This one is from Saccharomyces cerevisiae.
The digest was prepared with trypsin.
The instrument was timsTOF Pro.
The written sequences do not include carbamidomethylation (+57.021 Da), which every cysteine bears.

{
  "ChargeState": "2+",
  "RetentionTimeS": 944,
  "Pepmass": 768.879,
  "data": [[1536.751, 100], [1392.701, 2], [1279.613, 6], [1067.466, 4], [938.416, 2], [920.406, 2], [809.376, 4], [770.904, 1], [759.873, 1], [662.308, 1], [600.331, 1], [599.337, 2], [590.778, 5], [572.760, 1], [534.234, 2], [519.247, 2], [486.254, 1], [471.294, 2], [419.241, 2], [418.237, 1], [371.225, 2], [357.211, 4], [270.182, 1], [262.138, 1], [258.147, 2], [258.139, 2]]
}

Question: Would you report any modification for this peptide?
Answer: Modifications to report: none.

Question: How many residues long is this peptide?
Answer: It has 13 residues.

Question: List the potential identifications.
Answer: SGIVIEEFEDRDK
Posterior probability: 99%
Alternatives: n/a

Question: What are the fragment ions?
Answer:
b_3	258.147
y_2	262.138
internal GIV	270.182
b_4	357.211
y_3	418.237
internal IEEF	519.247
y_8++	534.234
y_9++	590.778
b_6	599.337
y_5	662.308
precursor-H2O++	759.873
y_6	809.376
y_7-H2O	920.406
y_7	938.416
y_8	1067.466
y_10	1279.613
y_11	1392.701
precursor	1536.751

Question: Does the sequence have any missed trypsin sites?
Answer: 1, located after R11.

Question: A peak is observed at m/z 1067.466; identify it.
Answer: m/z 1067.466: y_8, the last 8 residues (EEFEDRDK), charge 1+.

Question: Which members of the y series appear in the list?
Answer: y2, y3, y5, y6, y7, y8, y9, y10 and y11.

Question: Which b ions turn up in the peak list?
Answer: b3, b4 and b6.